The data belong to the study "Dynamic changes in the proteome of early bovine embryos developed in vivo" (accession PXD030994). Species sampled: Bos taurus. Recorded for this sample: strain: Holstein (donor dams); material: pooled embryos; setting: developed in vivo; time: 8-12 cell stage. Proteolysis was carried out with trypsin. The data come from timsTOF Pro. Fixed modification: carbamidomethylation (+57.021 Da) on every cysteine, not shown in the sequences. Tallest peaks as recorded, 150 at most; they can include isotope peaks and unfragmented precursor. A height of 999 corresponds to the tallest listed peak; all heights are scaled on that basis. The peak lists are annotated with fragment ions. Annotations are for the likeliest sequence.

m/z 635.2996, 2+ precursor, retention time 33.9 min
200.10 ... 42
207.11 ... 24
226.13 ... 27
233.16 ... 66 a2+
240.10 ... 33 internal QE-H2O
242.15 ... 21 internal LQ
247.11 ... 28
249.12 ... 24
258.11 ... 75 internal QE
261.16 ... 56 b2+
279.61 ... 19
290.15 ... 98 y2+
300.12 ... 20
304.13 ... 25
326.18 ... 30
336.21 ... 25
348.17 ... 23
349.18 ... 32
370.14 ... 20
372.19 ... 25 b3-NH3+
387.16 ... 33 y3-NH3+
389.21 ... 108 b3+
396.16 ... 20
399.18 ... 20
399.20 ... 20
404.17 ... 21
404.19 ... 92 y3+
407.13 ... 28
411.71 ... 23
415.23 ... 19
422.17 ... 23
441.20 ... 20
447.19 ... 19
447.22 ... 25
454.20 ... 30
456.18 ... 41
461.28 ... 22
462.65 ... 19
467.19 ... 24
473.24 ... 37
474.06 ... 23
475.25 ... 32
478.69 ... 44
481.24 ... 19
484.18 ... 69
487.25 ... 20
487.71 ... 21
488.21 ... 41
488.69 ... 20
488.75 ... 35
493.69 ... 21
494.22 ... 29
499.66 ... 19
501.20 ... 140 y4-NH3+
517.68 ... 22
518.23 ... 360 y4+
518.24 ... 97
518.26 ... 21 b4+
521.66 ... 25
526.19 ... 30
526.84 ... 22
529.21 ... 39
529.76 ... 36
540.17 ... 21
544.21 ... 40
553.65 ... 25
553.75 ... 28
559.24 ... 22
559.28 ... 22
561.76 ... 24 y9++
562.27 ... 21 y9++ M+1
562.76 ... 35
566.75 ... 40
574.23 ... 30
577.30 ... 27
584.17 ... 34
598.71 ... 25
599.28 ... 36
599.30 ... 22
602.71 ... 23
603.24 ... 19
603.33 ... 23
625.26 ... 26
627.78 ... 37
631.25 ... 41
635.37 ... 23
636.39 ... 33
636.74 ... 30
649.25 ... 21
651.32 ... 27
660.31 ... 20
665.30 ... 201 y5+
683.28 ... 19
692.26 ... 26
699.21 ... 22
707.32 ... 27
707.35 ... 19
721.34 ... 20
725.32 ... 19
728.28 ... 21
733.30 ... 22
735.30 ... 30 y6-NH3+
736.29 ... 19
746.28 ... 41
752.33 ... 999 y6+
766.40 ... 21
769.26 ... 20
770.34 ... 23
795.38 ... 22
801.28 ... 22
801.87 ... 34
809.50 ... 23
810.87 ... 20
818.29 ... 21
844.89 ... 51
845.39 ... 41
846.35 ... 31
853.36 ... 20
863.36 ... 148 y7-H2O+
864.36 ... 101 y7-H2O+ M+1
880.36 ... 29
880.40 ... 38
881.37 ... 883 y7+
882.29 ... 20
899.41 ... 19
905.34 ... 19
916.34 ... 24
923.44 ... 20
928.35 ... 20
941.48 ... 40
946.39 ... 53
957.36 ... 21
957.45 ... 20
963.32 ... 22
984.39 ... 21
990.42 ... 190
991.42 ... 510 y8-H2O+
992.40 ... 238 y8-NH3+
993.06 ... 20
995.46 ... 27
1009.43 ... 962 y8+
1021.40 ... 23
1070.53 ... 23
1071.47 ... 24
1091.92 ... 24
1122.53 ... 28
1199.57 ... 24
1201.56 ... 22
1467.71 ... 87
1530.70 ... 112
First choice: FLQESFNNDR [probable]
PTMs: none | Calculated monoisotopic mass: 1268.5786 Da | Matched intensity: 59% | Backbone bonds with an ion: 8 of 9 | Taxon: Bos taurus | Residues whose order the peaks leave open: D9-R10